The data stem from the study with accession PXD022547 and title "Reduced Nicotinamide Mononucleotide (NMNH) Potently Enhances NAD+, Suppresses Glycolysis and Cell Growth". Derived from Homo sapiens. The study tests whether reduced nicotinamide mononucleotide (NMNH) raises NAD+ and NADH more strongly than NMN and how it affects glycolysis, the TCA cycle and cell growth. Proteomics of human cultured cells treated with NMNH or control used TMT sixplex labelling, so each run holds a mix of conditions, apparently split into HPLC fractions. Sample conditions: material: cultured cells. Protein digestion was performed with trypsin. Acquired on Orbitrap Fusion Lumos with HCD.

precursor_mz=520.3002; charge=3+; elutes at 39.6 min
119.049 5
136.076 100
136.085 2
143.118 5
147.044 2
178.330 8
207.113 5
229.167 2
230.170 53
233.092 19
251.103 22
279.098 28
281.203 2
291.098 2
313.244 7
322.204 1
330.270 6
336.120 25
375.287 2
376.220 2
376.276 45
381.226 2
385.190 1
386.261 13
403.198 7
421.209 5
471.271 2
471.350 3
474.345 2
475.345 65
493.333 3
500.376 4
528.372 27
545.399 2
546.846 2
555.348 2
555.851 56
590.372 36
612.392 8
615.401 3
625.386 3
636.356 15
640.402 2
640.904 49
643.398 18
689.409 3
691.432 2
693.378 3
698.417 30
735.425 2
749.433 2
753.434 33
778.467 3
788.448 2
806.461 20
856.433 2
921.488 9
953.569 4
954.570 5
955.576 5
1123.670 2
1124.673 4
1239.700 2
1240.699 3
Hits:
* YDGLK[+229.1629]YDVK[+229.1629] (high)
Modifications: a TMT 6/10/11-plex tag on K5 and a TMT 6/10/11-plex tag on K9; Formula: C67[13C]8H117N13[15N]2O20; Calculated monoisotopic mass: 1557.8808 Da; Explained intensity: 80%; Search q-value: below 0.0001; Source protein: Translin (TSN, Q15631); Protein positions: 195-203; Organism: Homo sapiens; Order not fixed by the main ion series: none
What each peak is: 136.076 [Imm-Y]; 475.345 [y2]; 555.851 [y5(2+)]; 230.170 [tag ion]; 640.904 [y7(2+)]; 376.276 [y1]; 590.372 [y3]; 753.434 [y4]; 698.417 [y8(2+)]; 279.098 [b2]; 528.372 [int GLK[+229.1629]]; 336.120 [b3]; 251.103 [a2]; 806.461 [b5]; 643.398 [int DGLK[+229.1629]]; 636.356 [int K[+229.1629]YD]; 612.392 [y6(2+)]; 689.409 [y8-H2O(2+)]; 471.350 [int LK[+229.1629]]; 778.467 [a5]; 691.432 [int GLK[+229.1629]Y]; 735.425 [y4-H2O]; 788.448 [b5-H2O]; 546.846 [y5-H2O(2+)]